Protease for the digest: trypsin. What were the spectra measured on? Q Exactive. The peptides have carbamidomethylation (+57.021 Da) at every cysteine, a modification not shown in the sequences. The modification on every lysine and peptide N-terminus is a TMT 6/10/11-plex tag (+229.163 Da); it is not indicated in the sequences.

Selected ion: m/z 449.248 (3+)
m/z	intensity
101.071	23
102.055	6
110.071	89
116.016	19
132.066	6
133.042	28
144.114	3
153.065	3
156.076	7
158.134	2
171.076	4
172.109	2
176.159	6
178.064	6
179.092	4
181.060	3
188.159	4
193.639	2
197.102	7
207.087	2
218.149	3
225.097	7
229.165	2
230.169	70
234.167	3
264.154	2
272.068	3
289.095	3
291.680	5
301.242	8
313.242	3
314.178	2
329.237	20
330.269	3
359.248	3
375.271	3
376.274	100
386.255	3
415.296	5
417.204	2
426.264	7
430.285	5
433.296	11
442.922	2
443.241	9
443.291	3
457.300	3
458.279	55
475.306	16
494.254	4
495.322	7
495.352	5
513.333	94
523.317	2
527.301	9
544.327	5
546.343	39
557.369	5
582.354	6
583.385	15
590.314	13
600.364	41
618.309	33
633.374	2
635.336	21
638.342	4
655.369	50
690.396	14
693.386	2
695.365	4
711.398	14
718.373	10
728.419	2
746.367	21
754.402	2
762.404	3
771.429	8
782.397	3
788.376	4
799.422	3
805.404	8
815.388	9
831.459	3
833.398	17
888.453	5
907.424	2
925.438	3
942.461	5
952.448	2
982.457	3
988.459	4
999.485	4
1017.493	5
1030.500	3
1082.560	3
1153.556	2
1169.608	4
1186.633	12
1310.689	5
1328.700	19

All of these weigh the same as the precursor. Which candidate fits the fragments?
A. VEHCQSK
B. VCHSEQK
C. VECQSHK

C = VECQSHK.

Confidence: 99%
Explained peaks: 376.27 [y1 +K]; 513.33 [y2 +H]; 600.36 [y3 +S]; 728.42 [y4 +Q]; 888.45 [y5 +C]; 1017.49 [y6 +E]; 329.24 [b1 +V]; 458.28 [b2 +E]; 618.31 [b3 +C]; 746.37 [b4 +Q]; 833.40 [b5 +S]; 359.25 [y1-NH3]; 495.32 [y2-H2O]; 582.35 [y3-H2O]; 291.68 [y3-H2O 2+]; 711.40 [y4-NH3]; 999.49 [y6-H2O]; 815.39 [b5-H2O]; 952.45 [b6-H2O]; 301.24 [a1]; 430.29 [a2]; 590.31 [a3]; 718.37 [a4]; 805.40 [a5]; 443.24 [p-H2O 3+]; 197.10 [int. SH-CO]; 207.09 [int. SH-H2O]; 225.10 [int. SH]; 289.10 [int. CQ]; 101.07 [Imm-Q]; 102.06 [Imm-E]; 110.07 [Imm-H]; 133.04 [Imm-C(cam)]; 230.17 [intact tag]